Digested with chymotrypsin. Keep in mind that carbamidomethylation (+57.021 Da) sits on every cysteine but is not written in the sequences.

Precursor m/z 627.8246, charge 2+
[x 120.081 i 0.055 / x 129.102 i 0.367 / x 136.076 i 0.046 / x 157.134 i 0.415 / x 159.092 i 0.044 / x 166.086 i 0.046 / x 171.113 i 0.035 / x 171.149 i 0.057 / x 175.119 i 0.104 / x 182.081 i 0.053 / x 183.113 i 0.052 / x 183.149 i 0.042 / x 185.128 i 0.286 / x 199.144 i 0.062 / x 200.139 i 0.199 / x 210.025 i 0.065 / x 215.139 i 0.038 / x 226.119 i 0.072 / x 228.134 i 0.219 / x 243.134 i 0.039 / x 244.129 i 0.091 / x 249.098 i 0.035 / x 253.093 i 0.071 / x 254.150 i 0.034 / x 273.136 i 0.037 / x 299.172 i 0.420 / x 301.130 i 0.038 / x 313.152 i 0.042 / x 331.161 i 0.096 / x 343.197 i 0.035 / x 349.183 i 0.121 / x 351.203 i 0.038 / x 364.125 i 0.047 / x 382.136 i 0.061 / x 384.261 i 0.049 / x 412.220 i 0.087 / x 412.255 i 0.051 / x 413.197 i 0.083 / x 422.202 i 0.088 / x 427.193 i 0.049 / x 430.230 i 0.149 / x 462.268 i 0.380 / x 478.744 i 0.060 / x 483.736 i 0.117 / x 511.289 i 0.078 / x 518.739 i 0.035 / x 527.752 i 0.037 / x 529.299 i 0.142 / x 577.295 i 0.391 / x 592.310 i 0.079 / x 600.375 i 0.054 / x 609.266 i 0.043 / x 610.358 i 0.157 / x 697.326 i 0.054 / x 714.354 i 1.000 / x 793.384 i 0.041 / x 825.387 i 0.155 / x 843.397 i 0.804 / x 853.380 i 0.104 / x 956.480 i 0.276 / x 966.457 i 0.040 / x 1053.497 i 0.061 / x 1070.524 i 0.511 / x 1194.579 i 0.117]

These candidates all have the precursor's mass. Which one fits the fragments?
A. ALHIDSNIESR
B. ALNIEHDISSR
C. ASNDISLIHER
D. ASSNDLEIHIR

The peptide is ALNIEHDISSR (B). In terms of matched b and y ions, the counts are 4 for A, 15 for B, 2 for C and 2 for D.

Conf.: 0.99
Marked peaks:
714.354  y6
843.397  y7
1070.524  y9
299.172  b3
157.134  a2
577.295  y5
462.268  y4
185.128  b2
956.480  y8
228.134  internal LN
200.139  internal LN-CO
825.387  y7-H2O
349.183  y3
175.119  y1
422.202  y7 2+
413.197  y7-H2O 2+
592.310  y10 2+
253.093  internal HD
382.136  internal EHD
1053.497  y9-NH3
478.744  y8 2+
697.326  y6-NH3
412.255  b4
384.261  a4
364.125  internal EHD-H2O
793.384  b7
243.134  internal IE
215.139  internal IE-CO